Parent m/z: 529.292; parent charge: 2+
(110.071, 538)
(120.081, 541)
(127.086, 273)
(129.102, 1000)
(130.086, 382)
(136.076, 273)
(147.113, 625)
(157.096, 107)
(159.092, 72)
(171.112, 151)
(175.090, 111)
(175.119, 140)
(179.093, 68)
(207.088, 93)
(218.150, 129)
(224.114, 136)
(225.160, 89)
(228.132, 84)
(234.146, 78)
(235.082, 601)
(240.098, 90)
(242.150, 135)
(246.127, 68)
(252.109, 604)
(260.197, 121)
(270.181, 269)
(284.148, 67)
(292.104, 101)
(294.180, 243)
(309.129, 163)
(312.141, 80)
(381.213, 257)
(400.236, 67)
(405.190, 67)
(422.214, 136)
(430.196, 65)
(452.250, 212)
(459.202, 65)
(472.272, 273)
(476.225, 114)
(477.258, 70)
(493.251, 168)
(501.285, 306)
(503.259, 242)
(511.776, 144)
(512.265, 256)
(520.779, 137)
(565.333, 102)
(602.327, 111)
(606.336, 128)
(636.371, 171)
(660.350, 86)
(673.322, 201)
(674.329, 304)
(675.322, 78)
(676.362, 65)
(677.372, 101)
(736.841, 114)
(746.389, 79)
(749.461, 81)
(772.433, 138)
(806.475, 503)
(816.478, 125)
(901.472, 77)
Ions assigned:
y(1) +K 147.11
y(2) +F 294.18
y(3) +S 381.21
y(4) +A 452.25
y(5) +L 565.33
y(6) +A 636.37
y(7) +L 749.46
y(8) +G 806.48
y(9)^2 +H 472.27
b(2) +NH 252.11
b(3) +G 309.13
b(4) +L 422.21
b(5) +A 493.25
b(6) +L 606.34
b(7) +A 677.37
y(1)-H2O 129.10
y(1)-NH3 130.09
b(2)-NH3 235.08
b(3)-NH3 292.10
b(4)-NH3 405.19
b(5)-NH3 476.23
b(7)-NH3 660.35
b(8)-H2O 746.39
a(2) 224.11
precursor-NH3^2 520.78
GL internal 171.11
GLA internal 242.15
immonium H 110.07
immonium F 120.08
Possible peptides:
* NHGLALASFK, high
Bonds covered: 9 of 9; From protein: tRNA-splicing endonuclease subunit Sen34 (Tsen34, Q8BMZ5); Protein's organism: Mus musculus; Neutral mass: 1056.569 Da; Order not shown by the fragments: none

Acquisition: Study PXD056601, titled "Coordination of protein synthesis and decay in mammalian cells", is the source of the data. The sample was taken from Mus musculus. Proteolysis was carried out with trypsin. These are HCD spectra acquired on Orbitrap Exploris 480.